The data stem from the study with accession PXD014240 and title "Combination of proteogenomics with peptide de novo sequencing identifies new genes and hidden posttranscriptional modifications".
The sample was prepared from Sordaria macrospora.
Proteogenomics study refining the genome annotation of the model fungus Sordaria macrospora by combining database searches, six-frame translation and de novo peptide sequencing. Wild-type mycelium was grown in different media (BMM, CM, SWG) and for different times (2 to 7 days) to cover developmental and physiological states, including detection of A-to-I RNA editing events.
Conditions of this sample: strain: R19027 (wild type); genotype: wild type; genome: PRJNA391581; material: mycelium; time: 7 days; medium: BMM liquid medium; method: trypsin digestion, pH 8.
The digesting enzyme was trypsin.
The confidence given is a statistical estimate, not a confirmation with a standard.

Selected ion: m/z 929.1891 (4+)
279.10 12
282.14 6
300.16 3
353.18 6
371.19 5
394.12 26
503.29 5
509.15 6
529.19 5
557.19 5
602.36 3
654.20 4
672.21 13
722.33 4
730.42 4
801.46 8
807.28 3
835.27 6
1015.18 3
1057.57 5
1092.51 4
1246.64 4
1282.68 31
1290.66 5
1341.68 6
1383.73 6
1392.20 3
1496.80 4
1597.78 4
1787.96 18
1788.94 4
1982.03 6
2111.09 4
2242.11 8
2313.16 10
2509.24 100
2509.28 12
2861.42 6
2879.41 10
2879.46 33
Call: YDDYDYPTTAPVAMEGHPGHLTPQQQAQVSQLR - very high, 99%
Mods: none
Precursor mass error: +1.5 ppm
From protein: CRAL-TRIO domain-containing protein (SMACR_03703, A0A8S9A4I2)
Protein positions: 7-39
Neutral mass: 3712.727 Da
Stretches of unproven order: Y1-D2, P7-T9, P11-V12, G16-H17, P18-H20, P23-Q24, S30-R33
Matched peaks:
2879.46: y27
1282.68: y11
394.12: b3
1787.96: y16
672.21: b5
279.10: b2
2509.28: y23
2313.16: y21
801.46: y7
2242.11: y20
509.15: int DDYD
1982.03: y18
1383.73: y12
2861.42: y27-H2O
282.14: int PTT-H2O
835.27: b6
371.19: int PTTA
529.19: a4
503.29: y4
1057.57: y9
557.19: b4
1290.66: y24²⁺
730.42: y6
654.20: b5-H2O
1246.64: y23-NH3²⁺
1496.80: y13
2111.09: y19
300.16: int PTT
602.36: y5
807.28: a6